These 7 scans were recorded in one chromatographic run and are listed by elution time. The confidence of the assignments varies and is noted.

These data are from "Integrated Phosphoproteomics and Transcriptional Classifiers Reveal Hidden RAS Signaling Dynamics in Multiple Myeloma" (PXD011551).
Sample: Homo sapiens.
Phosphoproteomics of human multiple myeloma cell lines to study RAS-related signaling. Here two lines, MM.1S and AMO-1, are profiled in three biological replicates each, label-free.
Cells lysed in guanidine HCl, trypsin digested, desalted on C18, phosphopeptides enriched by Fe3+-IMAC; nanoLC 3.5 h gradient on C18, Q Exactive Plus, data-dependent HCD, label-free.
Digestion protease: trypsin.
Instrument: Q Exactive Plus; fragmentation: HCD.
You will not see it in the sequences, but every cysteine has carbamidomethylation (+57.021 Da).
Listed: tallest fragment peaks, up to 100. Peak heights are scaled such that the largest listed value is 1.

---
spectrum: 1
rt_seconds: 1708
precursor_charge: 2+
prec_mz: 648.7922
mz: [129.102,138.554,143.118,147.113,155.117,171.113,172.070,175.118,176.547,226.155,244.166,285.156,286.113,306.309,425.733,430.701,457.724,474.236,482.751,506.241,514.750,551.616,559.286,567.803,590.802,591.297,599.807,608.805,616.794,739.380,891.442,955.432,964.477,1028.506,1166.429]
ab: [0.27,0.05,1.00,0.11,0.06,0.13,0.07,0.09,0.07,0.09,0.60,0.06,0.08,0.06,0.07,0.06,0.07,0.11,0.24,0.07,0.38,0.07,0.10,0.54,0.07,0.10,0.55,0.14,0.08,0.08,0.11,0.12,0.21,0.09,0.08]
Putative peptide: GINGGPSRM(ox)S(ph)PK
Reliability: strong, 85%
Also possible: GINGGPS(ph)RM(ox)SPK, very weak, 5%
Positional isomers that this scan does not fully resolve.
Peak annotations, assuming the first:
- y1-18, 129.102
- a2, 143.118
- y1, 147.113
- b2, 171.113
- NG internal, 172.070
- y2-18, 226.155
- y2, 244.166
- b3, 285.156
- y10-98^2+, 514.750
- precursor-98^2+, 599.807
- precursor-64^2+, 616.794
- b8, 739.380
- b10-98, 955.432

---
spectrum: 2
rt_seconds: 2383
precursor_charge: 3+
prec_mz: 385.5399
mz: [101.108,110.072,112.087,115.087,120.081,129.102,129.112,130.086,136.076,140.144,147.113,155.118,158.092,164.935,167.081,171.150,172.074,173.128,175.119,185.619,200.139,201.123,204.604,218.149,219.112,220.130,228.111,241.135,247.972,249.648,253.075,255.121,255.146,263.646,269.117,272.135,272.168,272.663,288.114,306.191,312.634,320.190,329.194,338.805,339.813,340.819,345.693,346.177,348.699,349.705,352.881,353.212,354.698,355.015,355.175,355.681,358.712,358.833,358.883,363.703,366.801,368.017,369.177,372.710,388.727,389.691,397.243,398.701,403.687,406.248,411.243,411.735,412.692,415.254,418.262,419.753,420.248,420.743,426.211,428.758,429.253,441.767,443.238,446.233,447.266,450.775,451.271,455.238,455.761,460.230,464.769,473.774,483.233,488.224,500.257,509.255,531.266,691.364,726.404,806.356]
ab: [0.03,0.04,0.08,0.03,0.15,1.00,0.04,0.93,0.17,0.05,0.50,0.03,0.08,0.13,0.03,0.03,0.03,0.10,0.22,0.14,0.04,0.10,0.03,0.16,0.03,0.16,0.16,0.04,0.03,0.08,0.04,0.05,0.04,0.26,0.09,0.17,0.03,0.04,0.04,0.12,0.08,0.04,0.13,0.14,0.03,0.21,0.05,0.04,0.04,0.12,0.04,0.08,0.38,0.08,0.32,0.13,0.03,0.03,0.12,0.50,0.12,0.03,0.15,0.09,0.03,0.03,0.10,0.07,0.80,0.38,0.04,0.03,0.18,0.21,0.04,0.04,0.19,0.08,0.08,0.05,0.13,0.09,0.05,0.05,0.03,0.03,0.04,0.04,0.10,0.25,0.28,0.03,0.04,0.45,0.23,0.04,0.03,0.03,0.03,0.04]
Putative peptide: RGRS(ph)SLSLAK
Reliability: strong, 95%
Peak annotations:
- Imm-K, 101.108
- Imm-R-17, 112.087
- y1-18, 129.102
- a1, 129.112
- y1-17, 130.086
- y1, 147.113
- b3^2+, 185.619
- y2-18, 200.139
- y2-17, 201.123
- y2, 218.149
- b4-98^2+, 220.130
- b5-98^2+, 263.646
- b4^2+, 269.117
- b5^2+, 312.634
- b6-98^2+, 320.190
- precursor-98^3+, 352.881
- b7-98^2+, 363.703
- b6^2+, 369.177
- b7-18^2+, 403.687
- b7^2+, 412.692
- y4, 418.262
- b8-98^2+, 420.248
- b9-98^2+, 455.761
- b8-18^2+, 460.230
- b7-98, 726.404

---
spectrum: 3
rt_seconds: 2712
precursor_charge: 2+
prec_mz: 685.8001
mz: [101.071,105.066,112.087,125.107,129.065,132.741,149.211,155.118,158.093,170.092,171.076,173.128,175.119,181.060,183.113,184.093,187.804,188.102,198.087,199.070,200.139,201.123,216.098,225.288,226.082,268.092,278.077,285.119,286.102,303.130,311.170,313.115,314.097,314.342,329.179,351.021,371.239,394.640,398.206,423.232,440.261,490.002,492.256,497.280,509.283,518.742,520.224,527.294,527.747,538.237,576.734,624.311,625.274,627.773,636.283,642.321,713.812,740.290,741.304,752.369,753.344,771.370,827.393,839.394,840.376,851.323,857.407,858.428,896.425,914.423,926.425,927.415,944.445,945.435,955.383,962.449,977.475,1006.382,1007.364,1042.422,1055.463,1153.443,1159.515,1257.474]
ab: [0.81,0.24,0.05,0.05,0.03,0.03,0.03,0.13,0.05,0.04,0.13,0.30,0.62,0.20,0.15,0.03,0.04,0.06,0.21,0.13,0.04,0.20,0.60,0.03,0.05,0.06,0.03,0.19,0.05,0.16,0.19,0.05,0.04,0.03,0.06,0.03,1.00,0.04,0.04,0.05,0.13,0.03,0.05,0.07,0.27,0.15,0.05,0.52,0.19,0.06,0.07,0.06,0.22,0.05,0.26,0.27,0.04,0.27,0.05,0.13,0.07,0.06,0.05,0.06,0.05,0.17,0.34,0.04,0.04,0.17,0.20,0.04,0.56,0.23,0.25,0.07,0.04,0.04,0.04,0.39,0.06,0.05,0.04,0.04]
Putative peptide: LSQSSQDSS(ph)PVR
Reliability: very strong, 99%
Peak annotations:
- Imm-Q, 101.071
- Imm-R-17, 112.087
- y1-17, 158.093
- a2, 173.128
- y1, 175.119
- b2-18, 183.113
- SQ-28 internal, 188.102
- SQ-18 internal, 198.087
- b2, 201.123
- SQ internal, 216.098
- SQS-18 internal, 285.119
- SQS internal, 303.130
- b3-18, 311.170
- b3, 329.179
- y3, 371.239
- b4-18, 398.206
- y4-98, 440.261
- y4-18, 520.224
- y5-98, 527.294
- y4, 538.237
- y10-18^2+, 576.734
- y5, 625.274
- y6-98, 642.321
- y6, 740.290
- y7-17, 851.323
- y8-98, 857.407
- y9-98, 944.445
- y8, 955.383
- y9, 1042.422
- y10-17, 1153.443
- y11-98, 1159.515

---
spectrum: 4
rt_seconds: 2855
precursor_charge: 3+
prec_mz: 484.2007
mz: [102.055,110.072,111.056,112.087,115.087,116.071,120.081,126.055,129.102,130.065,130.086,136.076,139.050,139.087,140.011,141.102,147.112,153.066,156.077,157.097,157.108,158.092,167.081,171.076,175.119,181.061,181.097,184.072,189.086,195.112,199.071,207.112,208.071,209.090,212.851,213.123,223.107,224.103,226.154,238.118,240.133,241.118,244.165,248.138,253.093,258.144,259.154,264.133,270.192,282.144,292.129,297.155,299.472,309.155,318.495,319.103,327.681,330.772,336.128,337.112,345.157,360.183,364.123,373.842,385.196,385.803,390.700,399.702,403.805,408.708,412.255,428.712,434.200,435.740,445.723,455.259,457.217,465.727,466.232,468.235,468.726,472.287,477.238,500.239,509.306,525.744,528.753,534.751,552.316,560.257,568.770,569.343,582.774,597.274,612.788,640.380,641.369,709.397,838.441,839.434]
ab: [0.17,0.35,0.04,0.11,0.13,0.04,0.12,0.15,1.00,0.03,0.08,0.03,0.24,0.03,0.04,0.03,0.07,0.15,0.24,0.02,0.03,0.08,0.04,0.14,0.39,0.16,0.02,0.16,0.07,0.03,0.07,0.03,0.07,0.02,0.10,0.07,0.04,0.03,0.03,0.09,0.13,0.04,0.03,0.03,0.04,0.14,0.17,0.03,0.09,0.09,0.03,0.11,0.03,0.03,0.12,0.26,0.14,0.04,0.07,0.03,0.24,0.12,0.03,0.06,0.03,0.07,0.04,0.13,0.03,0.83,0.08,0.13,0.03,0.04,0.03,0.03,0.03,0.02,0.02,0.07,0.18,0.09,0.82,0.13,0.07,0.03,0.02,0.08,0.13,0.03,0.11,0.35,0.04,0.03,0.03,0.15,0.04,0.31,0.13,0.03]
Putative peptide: ESS(ph)NPSDRWRH
Reliability: strong, 85%
Also possible: ES(ph)SNPSDRWRH, very weak, 15%
Positional isomers that this scan does not fully resolve.
Peak annotations, assuming the first:
- a1, 102.055
- Imm-H, 110.072
- Imm-R-17, 112.087
- y1, 156.077
- a2, 189.086
- b2-18, 199.071
- y3-17^2+, 241.118
- y4^2+, 327.681
- y5^2+, 385.196
- y6^2+, 428.712
- y7-18^2+, 468.235
- y7-17^2+, 468.726
- y7^2+, 477.238
- y8-17^2+, 525.744
- y9-98^2+, 568.770

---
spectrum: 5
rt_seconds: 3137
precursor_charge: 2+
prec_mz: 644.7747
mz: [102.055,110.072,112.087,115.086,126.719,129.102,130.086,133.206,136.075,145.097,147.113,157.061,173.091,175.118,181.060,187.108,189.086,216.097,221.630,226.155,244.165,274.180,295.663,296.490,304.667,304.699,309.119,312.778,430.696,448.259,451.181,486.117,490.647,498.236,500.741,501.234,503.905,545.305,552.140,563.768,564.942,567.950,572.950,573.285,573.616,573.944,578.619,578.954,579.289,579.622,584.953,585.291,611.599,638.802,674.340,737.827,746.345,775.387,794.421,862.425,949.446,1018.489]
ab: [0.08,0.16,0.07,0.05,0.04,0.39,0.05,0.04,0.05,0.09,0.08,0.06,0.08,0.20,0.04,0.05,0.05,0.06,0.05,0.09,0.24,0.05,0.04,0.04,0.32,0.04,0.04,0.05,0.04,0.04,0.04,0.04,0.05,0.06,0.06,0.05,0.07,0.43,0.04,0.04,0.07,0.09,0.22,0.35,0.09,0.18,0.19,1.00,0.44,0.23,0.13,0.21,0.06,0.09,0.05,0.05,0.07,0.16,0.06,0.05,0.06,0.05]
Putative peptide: TAS(ph)SSTEPSVSR
Reliability: moderate, 80%
Also possible: TASS(ph)STEPSVSR, very weak, 15%
Positional isomers that this scan does not fully resolve.
Peak annotations, assuming the first:
- Imm-E, 102.055
- Imm-R-17, 112.087
- a2, 145.097
- b2, 173.091
- y1, 175.118
- y4, 448.259
- y5, 545.305
- y6, 674.340
- y7, 775.387
- y8, 862.425
- y9, 949.446
- y10-98, 1018.489

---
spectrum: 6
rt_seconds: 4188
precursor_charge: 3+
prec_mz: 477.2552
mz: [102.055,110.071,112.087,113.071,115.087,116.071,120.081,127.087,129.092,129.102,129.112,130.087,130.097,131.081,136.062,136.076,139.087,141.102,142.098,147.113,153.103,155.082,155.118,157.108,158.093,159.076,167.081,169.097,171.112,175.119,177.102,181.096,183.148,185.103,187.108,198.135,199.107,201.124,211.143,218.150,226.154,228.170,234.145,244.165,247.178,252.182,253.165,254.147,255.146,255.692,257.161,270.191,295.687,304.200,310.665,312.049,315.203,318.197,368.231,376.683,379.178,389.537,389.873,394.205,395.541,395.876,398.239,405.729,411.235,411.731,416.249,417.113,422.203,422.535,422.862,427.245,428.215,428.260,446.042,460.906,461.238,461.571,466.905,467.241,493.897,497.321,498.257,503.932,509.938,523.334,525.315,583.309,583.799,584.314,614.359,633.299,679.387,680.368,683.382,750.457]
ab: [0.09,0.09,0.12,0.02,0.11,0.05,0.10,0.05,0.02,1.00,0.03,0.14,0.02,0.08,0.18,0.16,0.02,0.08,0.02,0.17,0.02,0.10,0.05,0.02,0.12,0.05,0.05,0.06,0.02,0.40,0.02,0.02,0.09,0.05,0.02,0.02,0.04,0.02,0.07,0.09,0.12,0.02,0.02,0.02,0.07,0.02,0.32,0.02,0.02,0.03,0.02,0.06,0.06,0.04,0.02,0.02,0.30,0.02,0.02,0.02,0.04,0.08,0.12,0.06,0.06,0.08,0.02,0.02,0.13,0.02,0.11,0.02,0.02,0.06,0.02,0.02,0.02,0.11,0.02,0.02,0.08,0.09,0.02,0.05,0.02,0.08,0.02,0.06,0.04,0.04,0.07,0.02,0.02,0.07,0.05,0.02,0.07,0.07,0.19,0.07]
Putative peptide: KKVSLNTY(ph)TPAK
Reliability: moderate, 70%
Also possible: KKVS(ph)LNTYTPAK, very weak, 15%; KKVSLNT(ph)YTPAK, very weak, 5%
Positional isomers that this scan does not fully resolve.
Peak annotations, assuming the first:
- b2^2+, 129.102
- y1-17, 130.087
- Imm-Y, 136.076
- y1, 147.113
- y2-17, 201.124
- y2, 218.150
- y3, 315.203
- y4-18, 398.239
- y4, 416.249

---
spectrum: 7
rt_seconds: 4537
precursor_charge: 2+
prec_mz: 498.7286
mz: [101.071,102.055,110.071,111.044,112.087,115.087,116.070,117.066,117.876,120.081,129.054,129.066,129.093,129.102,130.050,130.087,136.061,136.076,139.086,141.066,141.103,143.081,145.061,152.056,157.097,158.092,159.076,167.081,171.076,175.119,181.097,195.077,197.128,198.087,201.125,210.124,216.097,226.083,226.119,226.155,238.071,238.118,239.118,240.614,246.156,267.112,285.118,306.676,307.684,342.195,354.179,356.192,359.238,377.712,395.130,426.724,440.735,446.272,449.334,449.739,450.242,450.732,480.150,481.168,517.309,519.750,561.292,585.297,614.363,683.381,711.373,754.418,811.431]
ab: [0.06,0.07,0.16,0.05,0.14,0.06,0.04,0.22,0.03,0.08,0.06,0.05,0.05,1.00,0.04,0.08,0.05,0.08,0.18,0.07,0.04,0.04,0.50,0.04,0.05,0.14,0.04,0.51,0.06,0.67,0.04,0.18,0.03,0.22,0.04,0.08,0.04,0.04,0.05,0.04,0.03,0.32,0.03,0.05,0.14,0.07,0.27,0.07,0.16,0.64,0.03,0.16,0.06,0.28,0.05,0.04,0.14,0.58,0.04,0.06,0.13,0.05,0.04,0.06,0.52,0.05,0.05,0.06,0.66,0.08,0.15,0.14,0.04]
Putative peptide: SGAS(ph)PASLAR
Reliability: very strong, 99%
Peak annotations:
- GA-28 internal, 101.071
- Imm-R-17, 112.087
- a2, 117.066
- GA internal, 129.066
- AS-18 internal, 141.066
- b2, 145.061
- y1-17, 158.092
- AS internal, 159.076
- y1, 175.119
- b3-18, 198.087
- SL internal, 201.125
- b3, 216.097
- y2, 246.156
- b4-98, 285.118
- y6^2+, 307.684
- y7-98^2+, 342.195
- y3, 359.238
- y8-98^2+, 377.712
- y4, 446.272
- precursor-98^2+, 449.739
- b5, 480.150
- y5, 517.309
- y6, 614.363
- y7-98, 683.381
- y8-98, 754.418